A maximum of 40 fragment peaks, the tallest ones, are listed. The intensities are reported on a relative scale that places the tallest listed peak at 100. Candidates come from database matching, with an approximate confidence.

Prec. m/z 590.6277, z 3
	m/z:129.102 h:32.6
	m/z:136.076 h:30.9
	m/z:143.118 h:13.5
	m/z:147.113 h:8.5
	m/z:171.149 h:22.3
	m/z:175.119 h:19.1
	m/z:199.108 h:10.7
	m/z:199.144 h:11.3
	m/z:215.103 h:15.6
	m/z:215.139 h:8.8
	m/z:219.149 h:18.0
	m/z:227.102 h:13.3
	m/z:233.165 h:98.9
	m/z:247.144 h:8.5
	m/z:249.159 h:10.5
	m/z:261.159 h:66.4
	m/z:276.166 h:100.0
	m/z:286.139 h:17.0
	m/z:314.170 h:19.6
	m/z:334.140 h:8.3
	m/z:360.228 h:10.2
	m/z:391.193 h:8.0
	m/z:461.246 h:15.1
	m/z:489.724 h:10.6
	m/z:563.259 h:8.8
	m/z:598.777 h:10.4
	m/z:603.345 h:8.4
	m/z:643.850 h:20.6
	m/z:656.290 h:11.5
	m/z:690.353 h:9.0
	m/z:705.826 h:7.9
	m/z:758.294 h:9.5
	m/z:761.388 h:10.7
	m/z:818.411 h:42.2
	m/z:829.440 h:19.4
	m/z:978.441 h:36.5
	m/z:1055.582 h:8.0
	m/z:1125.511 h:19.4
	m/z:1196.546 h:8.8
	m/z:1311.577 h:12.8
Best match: LFVVDAFC[Carbamidomethyl]GANK[Carbamidomethyl]DTR (confidence 75%) / something unlisted (confidence 25%)
Observed mass: 1768.861 Da
Annotated peaks: 175.119 (y1 +R) | 276.166 (y2 +T) | 391.193 (y3 +D) | 690.353 (y5 +NK[Carbamidomethyl]) | 761.388 (y6 +A) | 818.411 (y7 +G) | 978.441 (y8 +C[Carbamidomethyl]) | 489.724 (y8++) | 1125.511 (y9 +F) | 563.259 (y9++) | 1196.546 (y10 +A) | 598.777 (y10++) | 1311.577 (y11 +D) | 656.290 (y11++) | 705.826 (y12++ +V) | 261.159 (b2 +LF) | 360.228 (b3 +V) | 233.165 (a2) | 171.149 (internal VV-CO) | 199.144 (internal VV) | 215.103 (internal VD) | 219.149 (internal FV-CO) | 247.144 (internal FV) | 286.139 (internal VDA) | 314.170 (internal VVD) | 334.140 (internal DAF)

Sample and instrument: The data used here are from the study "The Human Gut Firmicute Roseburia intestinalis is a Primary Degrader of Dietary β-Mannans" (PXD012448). The sample analysed here came from Roseburia intestinalis L1-82. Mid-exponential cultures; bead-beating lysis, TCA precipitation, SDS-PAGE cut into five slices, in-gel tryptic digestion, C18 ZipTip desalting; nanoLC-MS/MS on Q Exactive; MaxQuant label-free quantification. Experimental condition: strain: L1-82; genome: PRJNA30005; medium: YCFA with 0.5% glucose; time: mid-exponential phase. The protease here was trypsin. Peptides were fragmented with HCD and the spectra were recorded on Q Exactive.